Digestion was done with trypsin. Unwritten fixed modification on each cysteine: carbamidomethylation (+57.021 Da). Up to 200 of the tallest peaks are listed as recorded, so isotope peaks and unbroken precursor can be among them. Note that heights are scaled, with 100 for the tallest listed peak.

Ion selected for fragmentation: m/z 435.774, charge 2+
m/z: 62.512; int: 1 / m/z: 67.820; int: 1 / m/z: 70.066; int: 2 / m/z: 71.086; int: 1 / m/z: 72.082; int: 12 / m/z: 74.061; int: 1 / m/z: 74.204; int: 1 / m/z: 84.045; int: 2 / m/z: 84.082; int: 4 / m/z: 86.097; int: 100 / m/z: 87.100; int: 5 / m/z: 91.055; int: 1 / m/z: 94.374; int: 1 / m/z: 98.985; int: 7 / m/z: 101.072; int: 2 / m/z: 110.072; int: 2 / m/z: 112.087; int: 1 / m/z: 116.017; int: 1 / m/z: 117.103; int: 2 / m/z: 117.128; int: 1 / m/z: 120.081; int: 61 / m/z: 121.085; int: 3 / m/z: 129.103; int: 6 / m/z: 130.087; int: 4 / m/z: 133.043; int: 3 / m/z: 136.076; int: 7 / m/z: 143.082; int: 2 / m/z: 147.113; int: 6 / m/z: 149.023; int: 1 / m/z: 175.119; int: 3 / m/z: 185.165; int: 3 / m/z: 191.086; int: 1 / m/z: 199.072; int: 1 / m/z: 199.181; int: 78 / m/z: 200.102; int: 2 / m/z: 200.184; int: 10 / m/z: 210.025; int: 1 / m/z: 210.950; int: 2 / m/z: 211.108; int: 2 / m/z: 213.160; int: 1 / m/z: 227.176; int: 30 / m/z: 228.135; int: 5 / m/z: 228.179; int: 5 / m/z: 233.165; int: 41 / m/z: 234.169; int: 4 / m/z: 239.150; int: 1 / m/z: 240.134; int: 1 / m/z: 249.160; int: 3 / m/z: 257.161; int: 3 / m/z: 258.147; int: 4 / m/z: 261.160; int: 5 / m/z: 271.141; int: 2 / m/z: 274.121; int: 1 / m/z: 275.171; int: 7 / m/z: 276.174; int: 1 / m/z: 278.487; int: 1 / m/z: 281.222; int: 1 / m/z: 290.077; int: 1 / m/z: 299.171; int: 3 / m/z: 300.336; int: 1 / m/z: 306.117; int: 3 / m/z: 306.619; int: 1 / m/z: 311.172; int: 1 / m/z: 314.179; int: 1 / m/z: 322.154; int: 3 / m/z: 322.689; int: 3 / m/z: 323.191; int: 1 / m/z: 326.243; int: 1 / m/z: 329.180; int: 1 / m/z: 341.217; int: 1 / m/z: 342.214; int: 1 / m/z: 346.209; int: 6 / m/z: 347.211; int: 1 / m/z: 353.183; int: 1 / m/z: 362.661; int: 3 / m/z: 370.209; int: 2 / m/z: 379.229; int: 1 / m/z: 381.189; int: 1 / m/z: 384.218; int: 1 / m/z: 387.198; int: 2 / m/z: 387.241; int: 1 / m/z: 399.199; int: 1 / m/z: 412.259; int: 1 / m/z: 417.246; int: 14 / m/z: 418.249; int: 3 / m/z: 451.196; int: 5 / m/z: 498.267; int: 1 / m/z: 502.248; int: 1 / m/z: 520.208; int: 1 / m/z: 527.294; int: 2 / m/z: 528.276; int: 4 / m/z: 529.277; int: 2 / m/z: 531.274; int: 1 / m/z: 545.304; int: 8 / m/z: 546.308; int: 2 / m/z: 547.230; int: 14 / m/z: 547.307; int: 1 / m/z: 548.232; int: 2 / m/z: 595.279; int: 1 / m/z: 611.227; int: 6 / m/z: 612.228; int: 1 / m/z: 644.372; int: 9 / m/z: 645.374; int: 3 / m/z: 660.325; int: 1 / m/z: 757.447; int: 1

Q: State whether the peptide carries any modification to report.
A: No modification to report.

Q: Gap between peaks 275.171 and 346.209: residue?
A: The gap comes to 71.038. The residue that fits is alanine (A), residue mass 71.037.

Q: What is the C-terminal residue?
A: K, lysine.

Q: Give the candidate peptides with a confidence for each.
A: LLVQAAQK, probability 99%

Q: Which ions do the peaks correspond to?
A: immonium V 72.08; immonium Q-NH3 84.05; immonium K-NH3 84.08; immonium L/I 86.10; immonium L/I isotope 87.10; immonium Q 101.07; y1-H2O 129.10; y1-NH3 130.09; internal-AA 143.08; y1 147.11; internal-LV-CO 185.17; a2 199.18; internal-QA 200.10; a2 isotope 200.18; internal-LV 213.16; b2 227.18; internal-VQ 228.14; b2 isotope 228.18; y2-H2O 257.16; y2-NH3 258.15; internal-QAA 271.14; y2 275.17; y2 isotope 276.17; internal-VQA 299.17; y6-NH3 2+ 314.18; y6 2+ 322.69; y6 2+ isotope 323.19; b3 326.24; y3-NH3 329.18; internal-LVQ 341.22; y3 346.21; y3 isotope 347.21; internal-VQAA 370.21; y7 2+ 379.23; internal-QAAQ 399.20; y4 417.25; y4 isotope 418.25; y5-NH3 528.28; y5-NH3 isotope 529.28; y5 545.30; y5 isotope 546.31; y5 2nd isotope 547.31; y6 644.37; y6 isotope 645.37

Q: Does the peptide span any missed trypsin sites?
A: Missed sites: 0.

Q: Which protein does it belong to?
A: Chaperone protein DnaK (dnaK, A0A496JKE9, Helicobacter pylori), residues 586 to 593.

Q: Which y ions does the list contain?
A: y1, y2, y3, y4, y5, y6 and y7.